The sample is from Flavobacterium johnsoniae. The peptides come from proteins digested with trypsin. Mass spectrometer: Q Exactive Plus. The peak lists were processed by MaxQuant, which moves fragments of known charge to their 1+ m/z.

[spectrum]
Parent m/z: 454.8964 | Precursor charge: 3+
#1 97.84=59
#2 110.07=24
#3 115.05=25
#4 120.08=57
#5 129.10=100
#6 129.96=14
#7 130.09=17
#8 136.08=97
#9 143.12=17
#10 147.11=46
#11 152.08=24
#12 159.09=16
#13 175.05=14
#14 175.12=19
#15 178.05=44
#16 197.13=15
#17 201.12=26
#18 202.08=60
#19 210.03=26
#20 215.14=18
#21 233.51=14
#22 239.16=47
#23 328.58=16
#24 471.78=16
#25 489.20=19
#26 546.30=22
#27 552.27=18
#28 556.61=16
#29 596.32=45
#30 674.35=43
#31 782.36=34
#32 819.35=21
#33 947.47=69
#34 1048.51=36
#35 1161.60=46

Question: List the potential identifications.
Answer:
- SNLTSWQNERK, probability 99%

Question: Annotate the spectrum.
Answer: 147.11 y1 | 546.30 y4 | 674.35 y5 | 947.47 y7 | 1048.51 y8 | 1161.60 y9 | 202.08 b2 | 129.10 y1-H2O | 130.09 y1-NH3 | 159.09 imm(W)

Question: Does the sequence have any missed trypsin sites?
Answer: 1 found, after R10.

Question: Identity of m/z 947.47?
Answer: m/z 947.47 represents y7, namely the last 7 residues (SWQNERK), charge 1+.

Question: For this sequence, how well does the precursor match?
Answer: The m/z should be 454.8969 in theory, so the error is -1.0 ppm.

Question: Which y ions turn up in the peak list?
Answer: y1, y4, y5, y7, y8 and y9.